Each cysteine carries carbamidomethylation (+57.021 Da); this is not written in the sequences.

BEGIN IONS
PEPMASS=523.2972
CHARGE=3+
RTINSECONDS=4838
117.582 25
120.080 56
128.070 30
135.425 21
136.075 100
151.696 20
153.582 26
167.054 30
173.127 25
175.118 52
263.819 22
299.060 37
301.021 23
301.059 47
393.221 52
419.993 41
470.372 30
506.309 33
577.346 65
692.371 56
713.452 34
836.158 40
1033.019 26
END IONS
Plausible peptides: {"KLTVVTAYDALFAR": "high"}
PTMs: none
Molecular formula: C73H118N18O20
Explained intensity: 50%
Bond coverage: 6 of 13
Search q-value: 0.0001
Precursor neutral mass: 1566.870 Da
Peak assignments:
y1 175.118
y3 393.221
y4 506.309
y5 577.346
y6 692.371
b7 713.452
Imm-F 120.080
Imm-Y 136.075

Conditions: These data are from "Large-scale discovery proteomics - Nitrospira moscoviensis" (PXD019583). The material is from Nitrospira moscoviensis. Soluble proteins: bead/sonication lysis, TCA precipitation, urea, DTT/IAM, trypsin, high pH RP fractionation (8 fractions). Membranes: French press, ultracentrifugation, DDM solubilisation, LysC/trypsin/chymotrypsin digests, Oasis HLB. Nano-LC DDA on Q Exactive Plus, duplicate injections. Recorded for this sample: run type: fraction series; strain: M-1; genome: NZ_CP011801.1; material: cells; medium: NOB mineral salts medium with nitrite; setting: membrane bioreactor, steady state; extract: soluble protein fraction, high pH reversed-phase fractionated; fraction: high pH fraction 7. The digestion used trypsin.